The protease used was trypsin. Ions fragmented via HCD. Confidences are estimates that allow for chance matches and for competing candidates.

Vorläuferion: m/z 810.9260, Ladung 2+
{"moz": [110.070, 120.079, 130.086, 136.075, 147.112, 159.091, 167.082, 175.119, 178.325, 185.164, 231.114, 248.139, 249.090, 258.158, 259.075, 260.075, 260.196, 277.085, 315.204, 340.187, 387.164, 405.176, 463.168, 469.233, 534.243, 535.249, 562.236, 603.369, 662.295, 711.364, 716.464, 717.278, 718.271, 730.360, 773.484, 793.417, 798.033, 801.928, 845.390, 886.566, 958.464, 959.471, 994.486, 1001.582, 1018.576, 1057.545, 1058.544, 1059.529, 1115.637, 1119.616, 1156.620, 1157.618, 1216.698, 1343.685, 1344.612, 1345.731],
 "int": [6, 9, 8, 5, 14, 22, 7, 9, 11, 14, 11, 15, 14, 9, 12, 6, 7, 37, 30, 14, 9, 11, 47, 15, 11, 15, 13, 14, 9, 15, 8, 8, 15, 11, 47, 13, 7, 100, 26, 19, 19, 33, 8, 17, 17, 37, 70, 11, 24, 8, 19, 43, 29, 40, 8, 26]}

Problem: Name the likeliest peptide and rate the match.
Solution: QFETNDIGITELIK
Assignment confidence: near certain

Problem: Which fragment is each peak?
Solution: 120.08 is imm(F); 130.09 is y1-NH3; 147.11 is y1; 248.14 is a2; 260.20 is y2; 387.16 is b3-H2O; 405.18 is b3; 603.37 is y5; 716.46 is y6; 717.28 is b6-H2O; 718.27 is b6-NH3; 773.48 is y7; 801.93 is p-H2O 2+; 886.57 is y8; 1001.58 is y9; 1115.64 is y10; 1216.70 is y11; 1344.61 is b12-NH3; 1345.73 is y12

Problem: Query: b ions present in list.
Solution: b3.

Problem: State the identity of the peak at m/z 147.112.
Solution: At m/z 147.112: y1, corresponding to the last residue (K), charge 1+.

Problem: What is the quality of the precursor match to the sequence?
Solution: The calculated value is m/z 810.9276, and the resulting error is -2.0 ppm.